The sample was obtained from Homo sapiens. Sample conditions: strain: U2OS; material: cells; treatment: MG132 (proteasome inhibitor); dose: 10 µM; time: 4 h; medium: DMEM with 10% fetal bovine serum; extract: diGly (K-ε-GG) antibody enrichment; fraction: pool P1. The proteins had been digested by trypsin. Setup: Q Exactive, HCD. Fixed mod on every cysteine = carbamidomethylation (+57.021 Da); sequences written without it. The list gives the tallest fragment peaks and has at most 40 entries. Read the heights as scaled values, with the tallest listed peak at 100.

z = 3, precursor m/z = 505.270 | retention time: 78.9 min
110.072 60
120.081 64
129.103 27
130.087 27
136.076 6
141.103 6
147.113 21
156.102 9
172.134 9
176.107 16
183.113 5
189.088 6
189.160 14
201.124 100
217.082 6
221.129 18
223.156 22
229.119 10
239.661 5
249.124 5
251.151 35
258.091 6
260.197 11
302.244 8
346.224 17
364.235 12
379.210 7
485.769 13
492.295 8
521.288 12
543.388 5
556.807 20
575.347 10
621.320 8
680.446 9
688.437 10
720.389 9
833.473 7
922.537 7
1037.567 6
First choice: DIFTDSFSK(gg)VIK
Confidence in the match: 0.99
Modified residues: a diglycine remnant of ubiquitin on K9 | Elemental formula: C69H108N16O22 | Calculated monoisotopic mass: 1512.7824 Da | Backbone bonds with an ion: 6 of 11 | Protein match: Breast cancer type 2 susceptibility protein (BRCA2, P51587) | Residues: 1864-1875 | Species: Homo sapiens | Precursor neutral mass: 1512.788 Da | Stretches of unproven order: D1-I2, F3-T4, S6-F7, S8-V10
Labelled peaks:
m/z 147.113: y1 +K
m/z 260.197: y2 +I
m/z 688.437: y5 +SK(gg)V
m/z 922.537: y7 +SF
m/z 1037.567: y8 +D
m/z 229.119: b2 +DI
m/z 129.103: y1-H2O
m/z 130.087: y1-NH3
m/z 201.124: a2
m/z 120.081: immonium F